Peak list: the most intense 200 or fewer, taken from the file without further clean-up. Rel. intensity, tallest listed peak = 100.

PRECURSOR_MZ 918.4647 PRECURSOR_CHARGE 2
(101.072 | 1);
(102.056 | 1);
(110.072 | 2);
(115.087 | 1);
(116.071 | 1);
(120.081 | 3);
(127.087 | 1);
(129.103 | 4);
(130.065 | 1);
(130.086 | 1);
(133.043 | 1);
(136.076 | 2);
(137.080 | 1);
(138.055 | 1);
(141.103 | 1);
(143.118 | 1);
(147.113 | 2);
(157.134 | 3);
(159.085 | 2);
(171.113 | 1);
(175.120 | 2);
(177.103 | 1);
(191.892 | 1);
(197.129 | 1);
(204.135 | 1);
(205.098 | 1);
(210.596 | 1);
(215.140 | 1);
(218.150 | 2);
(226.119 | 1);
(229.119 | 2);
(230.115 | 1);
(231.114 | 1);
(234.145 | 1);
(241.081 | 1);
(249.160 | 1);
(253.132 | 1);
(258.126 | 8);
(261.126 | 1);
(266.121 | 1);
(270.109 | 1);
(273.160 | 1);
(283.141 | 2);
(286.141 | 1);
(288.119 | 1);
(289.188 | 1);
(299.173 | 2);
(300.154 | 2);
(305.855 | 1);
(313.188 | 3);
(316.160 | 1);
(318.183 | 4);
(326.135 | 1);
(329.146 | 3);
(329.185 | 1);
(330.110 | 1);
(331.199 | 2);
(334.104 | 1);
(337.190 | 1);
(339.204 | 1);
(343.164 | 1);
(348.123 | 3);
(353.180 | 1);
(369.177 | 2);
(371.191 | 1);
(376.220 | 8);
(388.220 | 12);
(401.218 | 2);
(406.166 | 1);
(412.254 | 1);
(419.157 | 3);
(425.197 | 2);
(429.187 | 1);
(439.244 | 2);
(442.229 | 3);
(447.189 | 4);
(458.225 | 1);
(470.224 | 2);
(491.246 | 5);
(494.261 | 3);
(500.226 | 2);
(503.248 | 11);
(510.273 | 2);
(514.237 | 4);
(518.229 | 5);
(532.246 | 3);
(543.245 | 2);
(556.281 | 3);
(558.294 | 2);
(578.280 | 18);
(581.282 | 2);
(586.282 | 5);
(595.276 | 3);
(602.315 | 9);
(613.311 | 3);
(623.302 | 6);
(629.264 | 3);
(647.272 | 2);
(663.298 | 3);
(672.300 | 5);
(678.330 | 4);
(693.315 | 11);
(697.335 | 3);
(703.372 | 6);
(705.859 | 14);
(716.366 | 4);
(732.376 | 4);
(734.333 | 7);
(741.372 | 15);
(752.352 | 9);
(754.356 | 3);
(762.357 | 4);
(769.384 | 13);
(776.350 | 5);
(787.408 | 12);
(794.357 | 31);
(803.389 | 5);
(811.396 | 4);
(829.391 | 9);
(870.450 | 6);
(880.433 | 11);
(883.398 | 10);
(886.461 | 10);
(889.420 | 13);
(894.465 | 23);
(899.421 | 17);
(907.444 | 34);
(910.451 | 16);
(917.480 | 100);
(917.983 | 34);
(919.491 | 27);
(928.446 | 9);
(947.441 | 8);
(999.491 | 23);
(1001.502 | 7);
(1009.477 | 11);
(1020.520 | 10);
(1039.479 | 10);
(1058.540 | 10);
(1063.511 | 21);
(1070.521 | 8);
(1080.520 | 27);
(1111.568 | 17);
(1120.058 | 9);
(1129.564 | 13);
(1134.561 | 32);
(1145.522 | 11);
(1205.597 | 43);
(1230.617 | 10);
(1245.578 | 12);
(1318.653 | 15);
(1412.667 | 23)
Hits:
* VASEMIANLLTDSN(deam)SAAK - 0.99
Theoretical neutral mass: 1834.8982 Da | Intensity explained: 24% | Source protein: Pyrophosphate--fructose 6-phosphate 1-phosphotransferase (BN1205_067980, B9Q857) | Position in protein: 862-879
Fragment matches:
102.056 Imm-E
129.103 y1-H2O
130.086 y1-NH3
143.118 a2
147.113 y1
171.113 b2
218.150 y2
230.115 SAA internal
270.109 ASE-H2O internal
288.119 ASE internal
289.188 y3
299.173 IAN internal
330.110 SEM-H2O internal
348.123 SEM internal
369.177 b4-H2O
376.220 y4
412.254 IANL internal
419.157 ASEM internal
491.246 y5
518.229 b5
578.280 y6
613.311 b6-H2O
693.315 y7
716.366 y14-H2O++
776.350 y8-H2O
794.357 y8
889.420 y9-H2O
907.444 y9
1020.520 y10
1134.561 y11
1205.597 y12

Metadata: Organisms in this study: Homo sapiens and Toxoplasma gondii RH. Conditions of this sample: strain: RH AP2XII-1 mAID / AP2XI-2 mAID; material: infected human foreskin fibroblast cells; genotype: AP2XII-1 and AP2XI-2 conditional double knockdown (auxin-inducible degron); treatment: indole-3-acetic acid (AP2 depletion); time: 48 h; medium: DMEM with 10% fetal bovine serum. Digest: trypsin. Run on Q Exactive HF.